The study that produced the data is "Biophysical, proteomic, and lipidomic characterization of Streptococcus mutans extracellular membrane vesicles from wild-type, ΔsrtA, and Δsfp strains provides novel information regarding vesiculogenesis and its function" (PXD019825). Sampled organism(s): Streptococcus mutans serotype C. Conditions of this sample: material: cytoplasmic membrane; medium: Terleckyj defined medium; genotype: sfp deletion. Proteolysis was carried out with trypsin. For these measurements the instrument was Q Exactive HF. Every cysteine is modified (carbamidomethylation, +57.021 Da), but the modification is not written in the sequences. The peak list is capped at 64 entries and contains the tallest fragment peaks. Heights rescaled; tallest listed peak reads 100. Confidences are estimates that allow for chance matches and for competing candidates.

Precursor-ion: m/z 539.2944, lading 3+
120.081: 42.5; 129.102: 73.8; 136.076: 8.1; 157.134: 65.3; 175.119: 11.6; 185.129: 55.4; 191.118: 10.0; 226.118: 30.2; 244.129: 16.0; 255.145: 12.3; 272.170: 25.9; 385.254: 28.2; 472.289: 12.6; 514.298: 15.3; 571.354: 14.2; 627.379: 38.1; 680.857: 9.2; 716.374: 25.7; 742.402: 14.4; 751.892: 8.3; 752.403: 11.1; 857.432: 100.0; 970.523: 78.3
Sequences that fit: {"LAAFDKIDDLELPR": 0.99}
Modifications: none
Elemental formula: C73H118N18O23
Monoisotopic mass: 1614.8617 Da
Mass error: -0.2 ppm
Intensity explained: 77%
Measured neutral mass: 1614.861 Da
Stretches of unproven order: F4-K6
Ions assigned:
120.081: immonium F
157.134: a2
175.119: y1
185.129: b2
244.129: internal DK
255.145: y2-17
272.170: y2
385.254: y3
514.298: y4
627.379: y5
680.857: y11(2+)
716.374: y12(2+)
742.402: y6
751.892: y13(2+)
857.432: y7
970.523: y8